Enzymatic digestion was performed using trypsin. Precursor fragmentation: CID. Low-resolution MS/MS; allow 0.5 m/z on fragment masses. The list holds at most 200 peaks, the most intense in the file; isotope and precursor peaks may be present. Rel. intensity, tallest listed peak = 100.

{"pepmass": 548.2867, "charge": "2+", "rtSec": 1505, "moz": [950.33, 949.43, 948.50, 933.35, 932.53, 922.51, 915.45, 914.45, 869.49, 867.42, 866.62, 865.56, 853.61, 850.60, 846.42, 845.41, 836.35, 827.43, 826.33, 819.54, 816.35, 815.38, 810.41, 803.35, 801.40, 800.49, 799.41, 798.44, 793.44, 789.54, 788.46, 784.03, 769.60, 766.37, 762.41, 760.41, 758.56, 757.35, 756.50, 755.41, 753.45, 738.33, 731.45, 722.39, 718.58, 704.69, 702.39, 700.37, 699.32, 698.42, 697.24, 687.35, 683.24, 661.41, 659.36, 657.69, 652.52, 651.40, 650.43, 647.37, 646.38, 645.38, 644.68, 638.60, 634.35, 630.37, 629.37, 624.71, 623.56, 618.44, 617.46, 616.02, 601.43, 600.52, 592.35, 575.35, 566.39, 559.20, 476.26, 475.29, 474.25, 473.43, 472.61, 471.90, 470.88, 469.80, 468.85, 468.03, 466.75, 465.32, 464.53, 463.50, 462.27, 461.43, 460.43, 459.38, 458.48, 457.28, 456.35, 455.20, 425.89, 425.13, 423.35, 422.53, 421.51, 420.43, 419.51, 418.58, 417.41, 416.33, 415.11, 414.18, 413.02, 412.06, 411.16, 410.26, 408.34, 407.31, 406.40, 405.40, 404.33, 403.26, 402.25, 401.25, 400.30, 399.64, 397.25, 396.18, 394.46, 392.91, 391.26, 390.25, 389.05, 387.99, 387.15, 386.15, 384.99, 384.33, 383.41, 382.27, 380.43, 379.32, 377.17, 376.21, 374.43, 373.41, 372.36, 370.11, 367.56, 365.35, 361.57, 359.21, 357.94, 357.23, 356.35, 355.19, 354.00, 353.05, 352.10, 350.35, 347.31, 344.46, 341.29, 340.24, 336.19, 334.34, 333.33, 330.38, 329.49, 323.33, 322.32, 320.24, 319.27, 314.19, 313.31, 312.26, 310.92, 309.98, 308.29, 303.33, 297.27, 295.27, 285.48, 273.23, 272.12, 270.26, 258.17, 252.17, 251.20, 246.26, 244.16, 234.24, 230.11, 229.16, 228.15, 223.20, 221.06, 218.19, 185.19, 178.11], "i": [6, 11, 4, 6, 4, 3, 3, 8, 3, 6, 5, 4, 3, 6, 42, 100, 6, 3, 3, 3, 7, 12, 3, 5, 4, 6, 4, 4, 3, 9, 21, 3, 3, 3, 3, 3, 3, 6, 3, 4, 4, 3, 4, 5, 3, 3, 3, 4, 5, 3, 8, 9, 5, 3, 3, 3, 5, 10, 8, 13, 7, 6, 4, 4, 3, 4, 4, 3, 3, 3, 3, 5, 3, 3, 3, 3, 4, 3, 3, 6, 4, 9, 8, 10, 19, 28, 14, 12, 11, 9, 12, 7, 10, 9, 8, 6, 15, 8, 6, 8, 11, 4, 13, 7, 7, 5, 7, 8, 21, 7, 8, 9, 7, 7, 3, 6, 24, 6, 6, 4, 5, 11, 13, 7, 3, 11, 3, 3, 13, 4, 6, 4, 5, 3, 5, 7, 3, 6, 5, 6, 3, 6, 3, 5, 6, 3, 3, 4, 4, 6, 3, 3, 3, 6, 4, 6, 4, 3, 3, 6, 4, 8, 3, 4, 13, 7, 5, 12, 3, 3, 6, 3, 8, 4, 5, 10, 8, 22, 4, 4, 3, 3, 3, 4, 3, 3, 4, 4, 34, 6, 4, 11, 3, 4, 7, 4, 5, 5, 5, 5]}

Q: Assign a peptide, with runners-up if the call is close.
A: LHGHNYQVK, fairly confident, 95%

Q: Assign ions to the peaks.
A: 246.26 y2, 251.20 b2, 423.35 y7^2, 651.40 y5, 652.52 y5 13C, 722.39 b6, 788.46 y6, 789.54 y6 13C, 845.41 y7, 846.42 y7 13C, 949.43 b8, 950.33 b8 13C

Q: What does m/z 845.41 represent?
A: m/z: 845.41 | Ion: y7 | Description: the last 7 residues (GHNYQVK), charge 1+

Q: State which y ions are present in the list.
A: y2, y5, y6 and y7.

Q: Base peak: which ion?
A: The peak at m/z 845.41 is assigned to y7, which represents the last 7 residues (GHNYQVK), charge 1+.

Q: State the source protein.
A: 6-carboxy-5,6,7,8-tetrahydropterin synthase (B9G79_09765, A0A1Z3N8R2, Bdellovibrio bacteriovorus), residues 31 to 39.